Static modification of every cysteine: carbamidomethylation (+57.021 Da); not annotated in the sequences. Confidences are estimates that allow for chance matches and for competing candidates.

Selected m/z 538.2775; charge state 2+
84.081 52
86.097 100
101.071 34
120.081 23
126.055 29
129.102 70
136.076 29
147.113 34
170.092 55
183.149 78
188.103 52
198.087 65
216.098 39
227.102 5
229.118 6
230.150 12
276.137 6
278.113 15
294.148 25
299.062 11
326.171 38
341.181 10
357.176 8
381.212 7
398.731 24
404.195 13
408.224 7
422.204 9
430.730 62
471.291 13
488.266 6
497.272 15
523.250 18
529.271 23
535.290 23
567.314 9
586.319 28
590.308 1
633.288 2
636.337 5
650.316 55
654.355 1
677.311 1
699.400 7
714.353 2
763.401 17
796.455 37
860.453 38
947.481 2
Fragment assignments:
ion	m/z
imm(L/I)	86.097
y1-H2O+	129.102
b2-H2O+	198.087
y7++	430.730
y5+	650.316
a2+	188.103
imm(K-NH3)	84.081
b2+	216.098
int(PID)	326.171
y7+	860.453
y7-CH4SO+	796.455
y1+	147.113
a1+	101.071
y5-CH4SO+	586.319
y2+	294.148
y7-CH4SO++	398.731
parent-H2O++	529.271
y4+	535.290
b5-H2O+	523.250
y6+	763.401
y4-CH4SO+	471.291
y3-H2O+	404.195
y2-CH4SO+	230.150
y3+	422.204
int(PIDLQ)	567.314
int(DLQ)	357.176
y6-CH4SO+	699.400
b4-H2O+	408.224
int(ID)	229.118
y2-H2O+	276.137
b6-H2O+	636.337
y8+	947.481
int(PIDLQM[+15.9949])	714.353
y5-NH3+	633.288
Assignment: QSPIDLQM[+15.9949]K [almost certain, 99%]
Mods: oxidation on M8
Formula: C45H78N12O16S
Monoisotopic mass: 1074.5379 Da
Share of listed intensity explained: 76%
Bonds covered: 8 of 8
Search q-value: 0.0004
Precursor neutral mass: 1074.540 Da

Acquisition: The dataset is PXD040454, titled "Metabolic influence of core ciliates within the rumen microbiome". The sample material stems from Capra hircus. Sample details: material: rumen fluid. The digesting enzyme was trypsin. Which instrument? Q Exactive HF.